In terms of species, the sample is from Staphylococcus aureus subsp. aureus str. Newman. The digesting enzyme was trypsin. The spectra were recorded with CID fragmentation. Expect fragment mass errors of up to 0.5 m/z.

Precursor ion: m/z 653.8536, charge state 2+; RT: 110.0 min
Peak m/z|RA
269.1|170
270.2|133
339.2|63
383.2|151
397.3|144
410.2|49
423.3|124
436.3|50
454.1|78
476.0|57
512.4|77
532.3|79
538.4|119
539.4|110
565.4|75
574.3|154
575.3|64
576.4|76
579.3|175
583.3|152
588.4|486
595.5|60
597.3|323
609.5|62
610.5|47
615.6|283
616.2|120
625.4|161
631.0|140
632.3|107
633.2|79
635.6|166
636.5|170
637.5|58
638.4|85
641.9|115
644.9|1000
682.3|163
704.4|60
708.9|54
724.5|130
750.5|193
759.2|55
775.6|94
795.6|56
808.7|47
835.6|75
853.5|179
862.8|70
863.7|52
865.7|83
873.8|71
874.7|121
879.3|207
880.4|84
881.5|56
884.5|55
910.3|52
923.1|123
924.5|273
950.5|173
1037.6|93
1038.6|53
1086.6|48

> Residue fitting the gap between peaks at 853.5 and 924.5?
Between the peaks lies a gap of 71.0, matching alanine (A), for which the residue mass is 71.0.

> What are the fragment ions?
{"269.1": "y(2)", "270.2": "b(2)", "383.2": "b(3)", "397.3": "y(3)", "436.3": "b(4)-H2O", "512.4": "y(4)", "565.4": "b(5)-H2O", "576.4": "y(10)++", "583.3": "b(5)", "588.4": "b(10)++", "625.4": "y(5)", "644.9": "precursor-H2O++", "682.3": "b(6)", "724.5": "y(6)", "795.6": "b(7)", "835.6": "y(7)-H2O", "853.5": "y(7)", "924.5": "y(8)", "1037.6": "y(9)", "1038.6": "b(9)"}

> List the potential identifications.
(+26.02)-ENLAEVLDKHL (prob. 90%)

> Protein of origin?
Thioredoxin (trxA, P0A0K6), residues 94 to 104 (shared; other genes: 1).

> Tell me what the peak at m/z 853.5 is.
Peak at m/z 853.5, assigned y(7): the last 7 residues (EVLDKHL), charge 1+.

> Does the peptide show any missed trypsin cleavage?
Missed cleavage count: 1; located after K9.

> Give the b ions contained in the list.
b2, b3, b5, b6, b7, b9 and b10.